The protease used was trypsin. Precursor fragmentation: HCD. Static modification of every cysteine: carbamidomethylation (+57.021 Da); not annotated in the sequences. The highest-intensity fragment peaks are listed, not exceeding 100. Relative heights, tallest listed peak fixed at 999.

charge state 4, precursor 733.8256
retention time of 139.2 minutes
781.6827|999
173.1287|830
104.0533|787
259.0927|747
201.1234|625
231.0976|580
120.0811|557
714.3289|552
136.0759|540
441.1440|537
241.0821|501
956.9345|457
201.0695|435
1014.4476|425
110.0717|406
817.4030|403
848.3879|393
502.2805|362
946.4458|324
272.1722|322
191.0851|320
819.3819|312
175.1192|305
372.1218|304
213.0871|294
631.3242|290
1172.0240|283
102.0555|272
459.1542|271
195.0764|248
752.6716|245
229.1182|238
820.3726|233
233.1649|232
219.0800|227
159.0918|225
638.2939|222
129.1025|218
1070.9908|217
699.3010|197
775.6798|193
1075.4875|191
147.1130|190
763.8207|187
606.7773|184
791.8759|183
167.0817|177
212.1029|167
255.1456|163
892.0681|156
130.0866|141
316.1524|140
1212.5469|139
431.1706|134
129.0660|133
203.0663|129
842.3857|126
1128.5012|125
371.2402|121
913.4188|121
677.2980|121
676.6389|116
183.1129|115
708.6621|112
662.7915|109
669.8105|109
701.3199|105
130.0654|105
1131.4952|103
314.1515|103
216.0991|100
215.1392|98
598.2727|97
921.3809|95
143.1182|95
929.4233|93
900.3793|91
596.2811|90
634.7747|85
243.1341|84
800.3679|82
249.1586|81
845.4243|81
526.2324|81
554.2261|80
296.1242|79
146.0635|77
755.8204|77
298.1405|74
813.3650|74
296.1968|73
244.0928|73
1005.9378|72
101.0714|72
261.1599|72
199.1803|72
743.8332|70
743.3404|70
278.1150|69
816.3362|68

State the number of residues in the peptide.
It has 24 residues.

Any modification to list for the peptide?
Yes, report deamidation on N9.

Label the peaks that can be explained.
  175.1192 y1 +R
  272.1722 y2 +P
  371.2402 y3 +V
  502.2805 y4 +M
  631.3242 y5 +E
  817.4030 y6 +W
  946.4458 y7 +E
  1075.4875 y8 +E
  1212.5469 y9 +H
  606.7773 y9²⁺
  791.8759 y12²⁺ +RVD
  913.4188 y14²⁺ +QD
  956.9345 y15²⁺ +S
  638.2939 y15³⁺
  1014.4476 y16²⁺ +N(+0.98)
  676.6389 y16³⁺
  1070.9908 y17²⁺ +L
  714.3289 y17³⁺
  1128.5012 y18²⁺ +D
  752.6716 y18³⁺
  1172.0240 y19²⁺ +S
  781.6827 y19³⁺
  819.3819 y20³⁺ +L
  848.3879 y21³⁺ +S
  892.0681 y22³⁺ +M
  259.0927 b2 +EE
  255.1456 y2-NH3
  243.1341 y4-NH3²⁺
  929.4233 y7-NH3
  1005.9378 y16-NH3²⁺
  241.0821 b2-H2O
  372.1218 b3-H2O
  459.1542 b4-H2O
  102.0555 a1
  231.0976 a2
  173.1287 int SL-CO
  183.1129 int SL-H2O
  191.0851 int MS-CO
  201.0695 int MS-H2O
  201.1234 int SL
  203.0663 int SD
  216.0991 int SQ
  219.0800 int MS
  229.1182 int DL
  244.0928 int QD
  298.1405 int LSD-H2O
  316.1524 int LSD
  101.0714 immonium Q
  104.0533 immonium M
  110.0717 immonium H
  159.0918 immonium W

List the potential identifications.
EEMSLSDLN(+0.98)SQDRVDHEEWEMVPR (99%)

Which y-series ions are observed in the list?
y1, y2, y3, y4, y5, y6, y7, y8, y9, y12, y14, y15, y16, y17, y18, y19, y20, y21 and y22.

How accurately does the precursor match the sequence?
The theoretical m/z is 733.8236, which gives an error of +2.8 ppm.